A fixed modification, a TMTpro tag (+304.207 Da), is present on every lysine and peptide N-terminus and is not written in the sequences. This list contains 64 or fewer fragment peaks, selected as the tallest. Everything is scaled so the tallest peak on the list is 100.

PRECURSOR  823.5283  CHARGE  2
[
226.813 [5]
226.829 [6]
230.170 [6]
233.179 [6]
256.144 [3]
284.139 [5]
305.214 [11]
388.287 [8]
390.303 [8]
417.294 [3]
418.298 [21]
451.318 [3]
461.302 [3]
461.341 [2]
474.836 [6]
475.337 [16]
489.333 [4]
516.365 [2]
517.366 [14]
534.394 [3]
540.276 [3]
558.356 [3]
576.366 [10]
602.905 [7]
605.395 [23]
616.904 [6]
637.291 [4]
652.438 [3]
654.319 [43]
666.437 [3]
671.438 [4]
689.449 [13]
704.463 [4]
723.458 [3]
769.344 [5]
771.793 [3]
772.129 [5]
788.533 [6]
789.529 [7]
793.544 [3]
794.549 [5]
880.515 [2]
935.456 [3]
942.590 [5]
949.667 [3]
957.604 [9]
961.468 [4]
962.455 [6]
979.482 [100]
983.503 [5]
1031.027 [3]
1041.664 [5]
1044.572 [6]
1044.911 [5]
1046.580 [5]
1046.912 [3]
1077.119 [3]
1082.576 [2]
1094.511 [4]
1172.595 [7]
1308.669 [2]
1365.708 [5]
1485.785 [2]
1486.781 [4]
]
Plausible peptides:
  LASLPGVVPGK (very high, 99%)
Modifications: only the fixed ones
Elemental formula: C64[13C]14H134N14[15N]4O19
Calculated mass: 1645.0424 Da
Mass error: -0.2 ppm
Intensity explained: 25%
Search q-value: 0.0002
Measured neutral mass: 1645.042 Da
Assignments: [(305.21, "cleaved tag"), (390.30, "a1"), (418.30, "b1"), (451.32, "y1"), (461.34, "a2"), (489.33, "b2"), (558.36, "b3-H2O"), (576.37, "b3"), (605.40, "y3"), (671.44, "b4-H2O"), (689.45, "b4"), (704.46, "y4"), (942.59, "b7"), (957.60, "y7"), (1041.66, "b8")]
Likely interfering peptide: LVKPWVGGYTGKDPLDNTYTR (4+, m/z 823.97): b2 517.37, y4 540.28, y5 654.32, y6 769.34, b3 949.67, y8 979.48, y9 1094.51

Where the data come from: Digest: trypsin. The data come from Orbitrap Fusion Lumos.